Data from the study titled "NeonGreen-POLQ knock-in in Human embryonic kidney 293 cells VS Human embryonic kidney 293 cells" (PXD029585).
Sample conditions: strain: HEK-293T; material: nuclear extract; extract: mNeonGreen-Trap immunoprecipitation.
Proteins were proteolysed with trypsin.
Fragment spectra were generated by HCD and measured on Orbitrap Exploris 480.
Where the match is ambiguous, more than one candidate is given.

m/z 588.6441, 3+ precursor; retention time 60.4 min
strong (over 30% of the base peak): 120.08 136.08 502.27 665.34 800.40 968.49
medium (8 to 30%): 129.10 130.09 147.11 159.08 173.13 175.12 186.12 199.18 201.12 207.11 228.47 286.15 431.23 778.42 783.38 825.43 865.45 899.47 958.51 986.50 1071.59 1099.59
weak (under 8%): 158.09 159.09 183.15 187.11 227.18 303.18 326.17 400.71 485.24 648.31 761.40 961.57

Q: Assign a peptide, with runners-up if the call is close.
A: NGFRPLDVSLYAQQR [very strong]

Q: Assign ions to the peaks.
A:
- 120.08: imm(F)
- 136.08: imm(Y)
- 158.09: y1-NH3+
- 173.13: SL-CO internal
- 175.12: y1+
- 187.11: VS internal
- 201.12: SL internal
- 286.15: y2-NH3+
- 303.18: y2+
- 326.17: PLD internal
- 400.71: b7++
- 431.23: y3+
- 485.24: y4-NH3+
- 502.27: y4+
- 648.31: y5-NH3+
- 665.34: y5+
- 761.40: y6-NH3+
- 778.42: y6+
- 783.38: b7-NH3+
- 800.40: b7+
- 865.45: y7+
- 899.47: b8+
- 958.51: a9+
- 968.49: b9-H2O+
- 986.50: b9+
- 1071.59: a10+
- 1099.59: b10+

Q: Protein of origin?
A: La-related protein 4B (LARP4B, Q92615), residues 322 to 336.

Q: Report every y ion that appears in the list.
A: y1, y2, y3, y4, y5, y6 and y7.